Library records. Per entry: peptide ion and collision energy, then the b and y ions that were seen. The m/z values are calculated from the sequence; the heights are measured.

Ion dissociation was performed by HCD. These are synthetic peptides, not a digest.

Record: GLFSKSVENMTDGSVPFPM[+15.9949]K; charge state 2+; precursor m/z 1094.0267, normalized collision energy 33
(147.11 | 2) = y1
(171.11 | 4) = b2
(294.15 | 3) = y2
(318.18 | 7) = b3
(391.20 | 100) = y3
(405.21 | 8) = b4
(533.31 | 4) = b5
(538.27 | 3) = y4
(620.34 | 13) = b6
(635.32 | 61) = y5
(719.41 | 7) = b7
(734.39 | 4) = y6
(848.45 | 10) = b8
(878.44 | 8) = y8
(891.92 | 2) = y16++
(1093.53 | 35) = b10
(1309.61 | 3) = b12
(1339.60 | 4) = y12
(1468.64 | 2) = y13
(1552.73 | 10) = b15

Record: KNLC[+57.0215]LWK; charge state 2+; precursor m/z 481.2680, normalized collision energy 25
(147.11 | 25) = y1
(243.15 | 4) = b2
(315.18 | 2) = b5++
(333.19 | 19) = y2
(356.23 | 4) = b3
(446.28 | 5) = y3
(516.26 | 5) = b4
(606.31 | 15) = y4
(629.34 | 19) = b5
(719.39 | 31) = y5
(815.42 | 25) = b6
(833.43 | 100) = y6

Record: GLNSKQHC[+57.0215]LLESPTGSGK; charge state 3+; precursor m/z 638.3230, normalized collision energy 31
(147.11 | 9) = y1
(171.11 | 18) = b2
(204.13 | 6) = y2
(273.65 | 5) = y6++
(291.17 | 3) = y3
(348.19 | 12) = y4
(372.19 | 3) = b4
(449.24 | 6) = y5
(463.22 | 5) = b8++
(519.76 | 11) = b9++
(546.29 | 40) = y6
(576.30 | 6) = b10++
(633.32 | 42) = y7
(643.31 | 8) = y12++
(684.34 | 4) = b12++
(707.34 | 5) = y13++
(762.36 | 49) = y8
(765.40 | 4) = b7
(814.91 | 7) = y15++
(871.93 | 100) = y16++
(875.45 | 25) = y9
(925.43 | 3) = b8
(928.47 | 4) = y17++
(988.53 | 10) = y10
(1038.51 | 5) = b9
(1148.56 | 6) = y11
(1285.62 | 5) = y12

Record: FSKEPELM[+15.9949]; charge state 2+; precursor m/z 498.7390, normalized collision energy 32
(166.05 | 100) = y1
(235.11 | 3) = b2
(279.14 | 22) = y2
(363.20 | 4) = b3
(492.25 | 16) = b4
(505.23 | 23) = y4
(589.30 | 3) = b5
(634.28 | 2) = y5
(718.34 | 11) = b6
(762.37 | 12) = y6
(831.42 | 13) = b7
(849.40 | 22) = y7

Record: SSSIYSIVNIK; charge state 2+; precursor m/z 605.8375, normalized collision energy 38
(147.11 | 23) = y1
(175.07 | 25) = b2
(260.20 | 23) = y2
(262.10 | 32) = b3
(374.24 | 69) = y3
(375.19 | 3) = b4
(473.31 | 55) = y4
(586.39 | 25) = y5
(673.42 | 63) = y6
(836.49 | 100) = y7
(949.57 | 8) = y8
(1036.60 | 6) = y9

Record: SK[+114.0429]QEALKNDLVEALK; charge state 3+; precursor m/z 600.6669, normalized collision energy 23
(147.11 | 11) = y1
(260.20 | 5) = y2
(330.18 | 23) = b2
(331.23 | 6) = y3
(450.25 | 6) = b7++
(451.25 | 5) = y8++
(458.24 | 8) = b3
(460.28 | 8) = y4
(507.27 | 11) = b8++
(515.30 | 21) = y9++
(559.34 | 18) = y5
(564.79 | 19) = b9++
(571.84 | 9) = y10++
(587.28 | 10) = b4
(607.36 | 23) = y11++
(621.33 | 21) = b10++
(658.32 | 11) = b5
(670.86 | 8) = b11++
(671.88 | 17) = y12++
(735.38 | 11) = b12++
(735.91 | 100) = y13++
(770.90 | 22) = b13++
(771.40 | 44) = b6
(787.46 | 12) = y7
(827.44 | 13) = b14++
(856.98 | 4) = y14++
(899.49 | 3) = b7
(901.50 | 32) = y8
(1013.54 | 3) = b8
(1029.59 | 2) = y9

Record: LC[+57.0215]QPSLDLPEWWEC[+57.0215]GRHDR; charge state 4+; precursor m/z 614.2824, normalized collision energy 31
(175.12 | 16) = y1
(274.12 | 9) = b2
(400.68 | 3) = y6++
(402.18 | 12) = b3
(427.20 | 3) = y3
(465.20 | 5) = y7++
(509.89 | 30) = y11+++
(547.58 | 1) = y12+++
(558.24 | 16) = y8++
(651.28 | 43) = y9++
(699.35 | 3) = b6
(715.80 | 24) = y10++
(722.33 | 2) = b17+++
(764.33 | 100) = y11++
(814.38 | 17) = b7
(820.87 | 8) = y12++
(878.39 | 10) = y13++
(927.46 | 4) = b8
(934.93 | 3) = y14++
(978.44 | 3) = y15++

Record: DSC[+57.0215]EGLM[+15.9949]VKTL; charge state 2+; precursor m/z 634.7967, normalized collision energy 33
(132.10 | 26) = y1
(203.07 | 40) = b2
(233.15 | 87) = y2
(361.24 | 100) = y3
(363.10 | 31) = b3
(389.23 | 9) = y7++
(460.31 | 28) = y4
(492.14 | 6) = b4
(533.77 | 14) = y9++
(549.16 | 11) = b5
(577.28 | 1) = y10++
(607.35 | 35) = y5
(662.24 | 12) = b6
(720.43 | 11) = y6
(777.45 | 50) = y7
(809.28 | 11) = b7
(906.50 | 26) = y8
(908.35 | 5) = b8
(1066.53 | 11) = y9
(1137.49 | 3) = b10

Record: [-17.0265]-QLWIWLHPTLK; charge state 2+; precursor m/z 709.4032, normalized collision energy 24
(147.11 | 10) = y1
(260.20 | 3) = y2
(361.24 | 3) = y3
(411.20 | 57) = b3
(447.76 | 6) = y7++
(458.30 | 57) = y4
(504.31 | 22) = y8++
(524.29 | 47) = b4
(595.36 | 46) = y5
(597.35 | 18) = y9++
(708.44 | 55) = y6
(710.37 | 44) = b5
(823.45 | 10) = b6
(894.52 | 100) = y7
(960.51 | 28) = b7
(1007.60 | 11) = y8
(1158.61 | 4) = b9
(1271.69 | 7) = b10